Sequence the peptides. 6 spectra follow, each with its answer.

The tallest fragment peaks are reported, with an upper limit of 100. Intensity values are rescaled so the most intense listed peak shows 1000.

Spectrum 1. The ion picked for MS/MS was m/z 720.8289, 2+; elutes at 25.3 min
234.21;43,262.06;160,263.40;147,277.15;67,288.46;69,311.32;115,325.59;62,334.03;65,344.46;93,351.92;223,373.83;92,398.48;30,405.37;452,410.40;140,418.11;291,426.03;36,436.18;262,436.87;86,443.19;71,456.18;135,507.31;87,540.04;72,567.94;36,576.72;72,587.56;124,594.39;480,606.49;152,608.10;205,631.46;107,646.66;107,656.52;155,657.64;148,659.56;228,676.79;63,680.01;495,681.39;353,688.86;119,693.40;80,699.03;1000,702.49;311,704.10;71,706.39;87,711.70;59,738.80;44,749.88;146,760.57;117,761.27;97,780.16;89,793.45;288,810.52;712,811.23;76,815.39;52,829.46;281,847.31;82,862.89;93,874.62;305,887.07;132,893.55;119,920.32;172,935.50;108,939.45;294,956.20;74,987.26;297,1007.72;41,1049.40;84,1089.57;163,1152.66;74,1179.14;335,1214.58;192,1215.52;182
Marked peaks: 262.06 y2 +SR, 436.18 y3 +C[+71.0371], 507.31 y4 +A, 594.39 y5 +S, 681.39 y6 +S, 810.52 y7 +E, 1214.58 y10 +M[+15.9949]EQ, 608.10 y10 2+, 631.46 b5, 760.57 b6 +E, 847.31 b7 +S, 793.45 y7-NH3, 829.46 b7-H2O, 1215.52 y10 13C
First choice: LLM[+15.9949]EQESSAC[+71.0371]SR
Chance of being right: 90%
Competing matches: none
Source protein: Peroxisomal membrane protein 11B (PEX11B, O96011)

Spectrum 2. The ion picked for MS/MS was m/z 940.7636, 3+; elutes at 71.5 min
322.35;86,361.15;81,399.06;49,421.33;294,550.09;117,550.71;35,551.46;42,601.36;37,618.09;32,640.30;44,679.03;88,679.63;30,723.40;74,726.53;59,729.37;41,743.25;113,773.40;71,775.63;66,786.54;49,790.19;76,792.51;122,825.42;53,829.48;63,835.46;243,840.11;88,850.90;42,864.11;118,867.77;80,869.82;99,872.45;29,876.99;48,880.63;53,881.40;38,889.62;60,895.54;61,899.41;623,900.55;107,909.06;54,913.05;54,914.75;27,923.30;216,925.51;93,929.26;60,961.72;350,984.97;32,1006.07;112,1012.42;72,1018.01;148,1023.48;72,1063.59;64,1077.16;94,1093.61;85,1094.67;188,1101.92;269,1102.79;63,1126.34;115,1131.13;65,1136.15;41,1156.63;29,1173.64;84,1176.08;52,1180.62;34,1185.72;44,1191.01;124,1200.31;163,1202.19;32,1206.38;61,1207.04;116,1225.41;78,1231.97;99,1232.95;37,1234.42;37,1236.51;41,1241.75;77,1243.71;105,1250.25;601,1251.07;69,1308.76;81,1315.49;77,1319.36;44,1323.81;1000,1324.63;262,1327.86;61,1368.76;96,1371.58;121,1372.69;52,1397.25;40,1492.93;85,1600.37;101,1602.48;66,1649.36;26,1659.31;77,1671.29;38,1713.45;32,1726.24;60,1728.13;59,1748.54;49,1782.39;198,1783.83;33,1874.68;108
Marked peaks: 322.35 y2 +FR, 421.33 y3 +V, 895.54 y7, 1023.48 y8 +Q, 1094.67 y9 +A, 869.82 y15 2+, 913.05 y16 2+ +S, 961.72 y17 2+ +P, 1018.01 y18 2+ +L, 1101.92 y20 2+ +PA, 786.54 b7, 864.11 b16 2+, 1136.15 b21 2+, 1250.25 b23 2+ +EV, 1323.81 b24 2+ +F, 899.41 b8 or b17 2+
First choice: QEC[+71.0371]GEPALPSASEEQVAQDTEEVFR
Chance of being right: 90%
Competing matches: none
Source protein: Bcl-2 homologous antagonist/killer (BAK1, Q16611)

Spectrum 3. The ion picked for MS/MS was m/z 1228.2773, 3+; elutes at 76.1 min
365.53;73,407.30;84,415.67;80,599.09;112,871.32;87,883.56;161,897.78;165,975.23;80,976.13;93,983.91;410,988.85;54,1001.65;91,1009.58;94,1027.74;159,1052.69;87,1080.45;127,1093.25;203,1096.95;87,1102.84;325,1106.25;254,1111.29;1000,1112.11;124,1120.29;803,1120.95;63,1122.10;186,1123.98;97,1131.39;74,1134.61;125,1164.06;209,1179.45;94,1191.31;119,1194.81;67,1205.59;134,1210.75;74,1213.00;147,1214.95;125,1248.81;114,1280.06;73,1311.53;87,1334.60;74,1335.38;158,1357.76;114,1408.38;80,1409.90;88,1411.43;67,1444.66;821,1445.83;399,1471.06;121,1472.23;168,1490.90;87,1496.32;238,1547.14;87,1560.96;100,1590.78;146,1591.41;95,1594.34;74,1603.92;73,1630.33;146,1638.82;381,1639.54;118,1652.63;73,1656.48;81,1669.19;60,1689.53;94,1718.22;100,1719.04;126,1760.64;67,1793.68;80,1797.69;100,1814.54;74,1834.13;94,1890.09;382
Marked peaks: 1248.81 y12, 1444.66 y14 +PV, 1890.09 y19, 1164.06 y23 2+, 1213.00 y24 2+ +V, 871.32 y25 3+ +W, 1334.60 y26 2+ +G, 1638.82 y31 2+, 1093.25 y31 3+, 407.30 b4, 1357.76 b12, 983.91 b18 2+, 1120.29 b21 2+ +SSV, 1311.53 b24 2+ +PVW, 1669.19 b32 2+, 1111.29 b21-H2O 2+, 897.78 b16 2+ or b25-H2O 3+, 1445.83 y14 13C
First choice: LGVHPLSC[+71.0371]HGWVLGEHGDSSVPVWSGMNVAGVSLK
Chance of being right: 90%
Competing matches: none
Source protein: L-lactate dehydrogenase A chain (LDHA, P00338)

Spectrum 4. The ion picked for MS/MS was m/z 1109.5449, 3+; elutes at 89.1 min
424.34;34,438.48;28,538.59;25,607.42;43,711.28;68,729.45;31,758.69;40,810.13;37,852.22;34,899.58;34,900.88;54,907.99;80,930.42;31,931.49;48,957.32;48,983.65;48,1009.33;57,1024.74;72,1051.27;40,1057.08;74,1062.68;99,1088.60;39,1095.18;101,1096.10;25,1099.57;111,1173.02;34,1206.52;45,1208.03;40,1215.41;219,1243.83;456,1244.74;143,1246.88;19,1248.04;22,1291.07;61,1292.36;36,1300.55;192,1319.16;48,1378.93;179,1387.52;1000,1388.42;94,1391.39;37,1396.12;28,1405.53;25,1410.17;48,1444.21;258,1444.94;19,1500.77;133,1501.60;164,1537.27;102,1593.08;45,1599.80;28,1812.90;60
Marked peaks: 1099.57 y9, 607.42 y10 2+ +N, 1300.55 y11 +S, 1215.41 y22 2+, 1243.83 y23 2+ +G, 1387.52 y25 2+ +C[+71.0371]I, 1500.77 y27 2+ +NL, 1024.74 y28 3+ +A, 1593.08 y29 2+ +L, 1062.68 y29 3+, 424.34 b5-NH3, 711.28 b7-NH3
First choice: AALANLC[+71.0371]IGDVITAIDGENTSNMTHLEAQNR
Chance of being right: 90%
Competing matches: none
Source protein: PDZ and LIM domain protein 1 (PDLIM1, O00151)

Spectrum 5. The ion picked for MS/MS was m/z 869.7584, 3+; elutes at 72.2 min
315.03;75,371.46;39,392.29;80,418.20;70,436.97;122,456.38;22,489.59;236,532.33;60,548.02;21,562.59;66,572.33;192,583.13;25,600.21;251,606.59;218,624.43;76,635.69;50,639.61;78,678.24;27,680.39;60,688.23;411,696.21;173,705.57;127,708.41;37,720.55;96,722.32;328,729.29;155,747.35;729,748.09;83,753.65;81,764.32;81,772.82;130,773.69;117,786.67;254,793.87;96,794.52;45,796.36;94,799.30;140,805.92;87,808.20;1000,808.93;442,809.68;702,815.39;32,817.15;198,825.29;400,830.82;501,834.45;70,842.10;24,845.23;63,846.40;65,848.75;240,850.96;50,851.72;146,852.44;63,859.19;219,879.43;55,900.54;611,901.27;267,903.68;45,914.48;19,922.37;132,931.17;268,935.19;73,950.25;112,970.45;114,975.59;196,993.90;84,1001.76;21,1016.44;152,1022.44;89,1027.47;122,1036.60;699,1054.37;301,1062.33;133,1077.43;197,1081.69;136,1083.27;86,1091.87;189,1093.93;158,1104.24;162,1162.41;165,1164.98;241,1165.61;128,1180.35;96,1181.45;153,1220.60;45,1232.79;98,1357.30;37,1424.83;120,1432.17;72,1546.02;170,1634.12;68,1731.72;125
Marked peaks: 747.35 y7, 975.59 y9 +DI, 1062.33 y10 +S, 1232.79 y12 +GL, 722.32 y14 2+ +PI, 900.54 y17 2+ +PM[+15.9949]L, 680.39 b5, 808.20 b6 +Q, 1165.61 b9 +PM[+15.9949]L, 688.23 b11 2+ +PI, 817.15 b14 2+ +GLS, 931.17 b16 2+ +DI, 1181.45 b21 2+, 729.29 y7-H2O, 764.32 b13-H2O 2+, 970.45 b17-H2O 2+
First choice: VYC[+71.0371]ENQPM[+15.9949]LPIGLSDIPGEAM[+15.9949]VK
Chance of being right: 90%
Competing matches: none
Source protein: Casein kinase II subunit beta (CSNK2B, P67870)

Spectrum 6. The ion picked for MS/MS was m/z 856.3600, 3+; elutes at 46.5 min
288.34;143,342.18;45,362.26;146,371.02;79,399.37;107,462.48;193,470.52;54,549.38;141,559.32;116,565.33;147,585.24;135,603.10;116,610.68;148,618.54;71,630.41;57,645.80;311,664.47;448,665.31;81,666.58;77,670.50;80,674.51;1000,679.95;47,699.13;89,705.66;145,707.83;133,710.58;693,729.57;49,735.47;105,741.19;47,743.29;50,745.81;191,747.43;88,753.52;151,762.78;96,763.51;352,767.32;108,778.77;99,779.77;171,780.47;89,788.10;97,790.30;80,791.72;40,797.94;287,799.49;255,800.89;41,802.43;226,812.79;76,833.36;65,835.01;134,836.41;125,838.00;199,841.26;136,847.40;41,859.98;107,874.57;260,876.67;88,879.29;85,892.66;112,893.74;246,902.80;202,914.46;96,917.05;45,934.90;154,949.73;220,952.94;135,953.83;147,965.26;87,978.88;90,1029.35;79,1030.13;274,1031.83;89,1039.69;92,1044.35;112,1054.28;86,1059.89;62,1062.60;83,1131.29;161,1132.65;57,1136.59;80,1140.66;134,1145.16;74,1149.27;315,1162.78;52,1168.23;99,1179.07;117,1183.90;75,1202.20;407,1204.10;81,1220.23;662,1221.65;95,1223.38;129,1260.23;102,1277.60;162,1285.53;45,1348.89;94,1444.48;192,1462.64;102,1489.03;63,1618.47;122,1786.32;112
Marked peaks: 288.34 y2 +LR, 462.48 y3 +C[+71.0371], 549.38 y4 +S, 664.47 y5 +D, 763.51 y6 +V, 892.66 y7 +E, 949.73 y8 +G, 645.80 y11 2+ +PDE, 674.51 y12 2+ +G, 802.43 y15 2+ +GQA, 859.98 y16 2+ +D, 917.05 y18 2+ +GG, 362.26 b3 +FVD, 735.47 b6 +EED, 1149.27 b11, 1277.60 b13 +AG, 1140.66 b22 2+, 874.57 y7-H2O, 1132.65 b11-NH3, 630.41 b13-H2O 2+, 800.89 b16-H2O 2+, 665.31 y5 13C
First choice: FVDEEDGGDGQAGPDEGEVDSC[+71.0371]LR
Chance of being right: 90%
Competing matches: none
Source protein: Actin-related protein 2/3 complex subunit 5 (ARPC5, O15511)

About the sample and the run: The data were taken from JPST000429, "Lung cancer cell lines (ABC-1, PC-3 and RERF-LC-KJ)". Derived from Homo sapiens. The digest was prepared with trypsin. Mass spectrometer: LTQ Orbitrap. Fragmentation method: CID. The fragment scans are low resolution (about ±0.5 m/z).